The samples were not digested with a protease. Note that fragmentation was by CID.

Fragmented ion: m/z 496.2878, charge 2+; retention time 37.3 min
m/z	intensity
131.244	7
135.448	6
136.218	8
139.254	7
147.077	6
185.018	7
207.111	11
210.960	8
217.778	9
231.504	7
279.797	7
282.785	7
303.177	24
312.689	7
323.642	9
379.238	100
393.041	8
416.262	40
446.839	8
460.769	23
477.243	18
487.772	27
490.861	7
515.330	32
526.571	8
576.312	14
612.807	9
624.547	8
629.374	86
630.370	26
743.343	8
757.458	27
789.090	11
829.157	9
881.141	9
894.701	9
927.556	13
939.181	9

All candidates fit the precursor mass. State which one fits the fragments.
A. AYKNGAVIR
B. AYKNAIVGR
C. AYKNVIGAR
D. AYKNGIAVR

Choice C, AYKNVIGAR.

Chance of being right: 0.99
Fragment matches: y3 303.177, y4 416.262, y5 515.330, y6 629.374, y7 757.458, y7++ 379.238, y8++ 460.769, b4 477.243, b5 576.312, a2 207.111, parent-NH3++ 487.772